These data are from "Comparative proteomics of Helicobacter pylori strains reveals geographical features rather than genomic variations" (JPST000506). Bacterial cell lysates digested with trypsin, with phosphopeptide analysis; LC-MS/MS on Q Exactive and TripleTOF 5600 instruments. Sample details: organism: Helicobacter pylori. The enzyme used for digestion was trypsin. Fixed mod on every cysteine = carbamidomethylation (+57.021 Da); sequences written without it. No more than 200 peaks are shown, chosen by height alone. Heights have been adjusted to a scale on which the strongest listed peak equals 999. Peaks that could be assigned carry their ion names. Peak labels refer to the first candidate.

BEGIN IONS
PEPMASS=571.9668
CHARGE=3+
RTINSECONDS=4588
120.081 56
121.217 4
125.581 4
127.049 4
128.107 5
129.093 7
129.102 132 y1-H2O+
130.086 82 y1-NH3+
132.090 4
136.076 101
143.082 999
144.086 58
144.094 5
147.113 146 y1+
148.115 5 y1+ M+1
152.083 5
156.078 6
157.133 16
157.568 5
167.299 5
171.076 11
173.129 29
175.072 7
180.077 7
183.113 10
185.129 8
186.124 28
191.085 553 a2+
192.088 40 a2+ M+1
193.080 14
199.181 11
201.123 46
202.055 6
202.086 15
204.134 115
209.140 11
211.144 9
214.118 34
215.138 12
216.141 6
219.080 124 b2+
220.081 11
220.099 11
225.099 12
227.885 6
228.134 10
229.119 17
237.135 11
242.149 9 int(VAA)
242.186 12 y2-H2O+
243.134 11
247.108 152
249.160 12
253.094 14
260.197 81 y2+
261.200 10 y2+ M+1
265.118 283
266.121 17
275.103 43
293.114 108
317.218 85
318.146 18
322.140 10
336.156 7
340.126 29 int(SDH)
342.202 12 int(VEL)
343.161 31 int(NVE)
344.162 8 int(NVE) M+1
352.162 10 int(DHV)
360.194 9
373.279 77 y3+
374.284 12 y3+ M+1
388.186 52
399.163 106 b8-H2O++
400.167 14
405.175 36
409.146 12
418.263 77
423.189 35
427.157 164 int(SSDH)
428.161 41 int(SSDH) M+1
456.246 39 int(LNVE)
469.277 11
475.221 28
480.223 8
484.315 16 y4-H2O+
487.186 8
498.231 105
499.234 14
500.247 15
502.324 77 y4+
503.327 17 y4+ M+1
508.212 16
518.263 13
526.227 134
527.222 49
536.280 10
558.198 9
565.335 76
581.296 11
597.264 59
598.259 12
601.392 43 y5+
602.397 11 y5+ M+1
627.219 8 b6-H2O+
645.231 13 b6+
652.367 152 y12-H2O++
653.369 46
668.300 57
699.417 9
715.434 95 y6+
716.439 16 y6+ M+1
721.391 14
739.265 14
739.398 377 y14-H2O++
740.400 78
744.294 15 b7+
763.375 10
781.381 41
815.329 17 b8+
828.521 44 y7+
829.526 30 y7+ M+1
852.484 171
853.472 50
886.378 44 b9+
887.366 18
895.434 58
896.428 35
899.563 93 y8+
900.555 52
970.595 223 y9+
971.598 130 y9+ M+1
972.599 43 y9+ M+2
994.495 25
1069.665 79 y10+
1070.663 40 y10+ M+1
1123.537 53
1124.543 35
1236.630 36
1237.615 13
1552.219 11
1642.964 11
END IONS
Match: SMSSDHVAALNVELLK
Estimated probability: 99%
Calculated monoisotopic mass: 1712.8767 Da | Precursor error: +1.1 ppm | Matched intensity: 44% | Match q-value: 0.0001 | Order taken from the database: S1-M2, S3-H6